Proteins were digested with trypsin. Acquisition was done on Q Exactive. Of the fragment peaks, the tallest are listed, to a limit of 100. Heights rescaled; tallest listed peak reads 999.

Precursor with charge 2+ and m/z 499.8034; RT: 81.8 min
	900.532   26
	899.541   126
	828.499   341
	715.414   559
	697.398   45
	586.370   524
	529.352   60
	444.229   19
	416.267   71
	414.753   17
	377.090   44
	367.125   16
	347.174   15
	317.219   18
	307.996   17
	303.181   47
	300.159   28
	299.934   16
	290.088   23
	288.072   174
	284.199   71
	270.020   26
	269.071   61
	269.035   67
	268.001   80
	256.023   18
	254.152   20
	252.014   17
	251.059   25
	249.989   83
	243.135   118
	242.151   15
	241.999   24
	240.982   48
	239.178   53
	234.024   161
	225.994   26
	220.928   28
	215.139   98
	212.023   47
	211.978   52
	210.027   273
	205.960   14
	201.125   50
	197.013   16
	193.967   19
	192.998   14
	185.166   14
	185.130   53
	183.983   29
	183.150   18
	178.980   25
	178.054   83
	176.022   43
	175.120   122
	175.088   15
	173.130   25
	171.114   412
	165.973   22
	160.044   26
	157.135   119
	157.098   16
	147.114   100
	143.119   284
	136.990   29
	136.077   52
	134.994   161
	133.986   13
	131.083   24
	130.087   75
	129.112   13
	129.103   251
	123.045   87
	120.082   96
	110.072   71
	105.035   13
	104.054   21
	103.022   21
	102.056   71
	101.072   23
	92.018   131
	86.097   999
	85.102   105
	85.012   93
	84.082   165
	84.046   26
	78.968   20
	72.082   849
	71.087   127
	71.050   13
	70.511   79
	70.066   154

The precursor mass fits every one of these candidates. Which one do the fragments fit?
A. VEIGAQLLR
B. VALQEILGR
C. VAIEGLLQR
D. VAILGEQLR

C
Matches (b and y ions) = 3 for A, 7 for B, 11 for C and 8 for D.

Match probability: 0.99
Peak annotations:
mz,ion
175.120,y(1)
303.181,y(2)
416.267,y(3)
529.352,y(4)
586.370,y(5)
715.414,y(6)
828.499,y(7)
414.753,y(7)^2+
899.541,y(8)
171.114,b(2)
284.199,b(3)
697.398,y(6)-18
143.119,a(2)
157.135,int(AI-28)
185.130,int(AI)
215.139,int(IE-28)
242.151,int(LQ)
243.135,int(IE)
300.159,int(IEG)
72.082,imm. V
84.046,imm. E-18
86.097,imm. L/I
101.072,imm. Q
102.056,imm. E